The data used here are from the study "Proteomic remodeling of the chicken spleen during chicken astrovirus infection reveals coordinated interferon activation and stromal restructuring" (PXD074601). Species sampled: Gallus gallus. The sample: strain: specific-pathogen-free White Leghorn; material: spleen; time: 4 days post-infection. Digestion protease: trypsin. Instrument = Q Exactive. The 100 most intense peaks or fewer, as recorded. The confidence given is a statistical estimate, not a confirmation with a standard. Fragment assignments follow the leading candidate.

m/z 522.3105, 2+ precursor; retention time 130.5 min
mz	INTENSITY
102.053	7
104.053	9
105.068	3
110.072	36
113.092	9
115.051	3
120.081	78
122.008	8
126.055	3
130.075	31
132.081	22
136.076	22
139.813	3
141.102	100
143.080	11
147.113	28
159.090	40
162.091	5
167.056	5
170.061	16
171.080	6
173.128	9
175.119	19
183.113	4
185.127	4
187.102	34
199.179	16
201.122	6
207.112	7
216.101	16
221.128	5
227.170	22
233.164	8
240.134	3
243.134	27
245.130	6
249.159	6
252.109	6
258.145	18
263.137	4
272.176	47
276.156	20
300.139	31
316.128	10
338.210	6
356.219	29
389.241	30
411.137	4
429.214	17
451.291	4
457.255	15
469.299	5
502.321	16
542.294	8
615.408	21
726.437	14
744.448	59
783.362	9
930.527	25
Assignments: 147.113: y1; 276.156: y2; 389.241: y3; 502.321: y4; 615.408: y5; 744.448: y6; 930.527: y7; 429.214: b3; 542.294: b4; 258.145: y2-H2O; 726.437: y6-H2O; 457.255: y7-NH3^2; 272.176: a2; 338.210: internal-ELL-H2O; 356.219: internal-ELL; 469.299: internal-ELLL; 159.090: imm W
Rank 1: LWELLLEK
Est. probability: 99%
Molecular formula: C51H82N10O13
Error: +0.2 ppm
Species: Gallus gallus
Order not shown by the fragments: none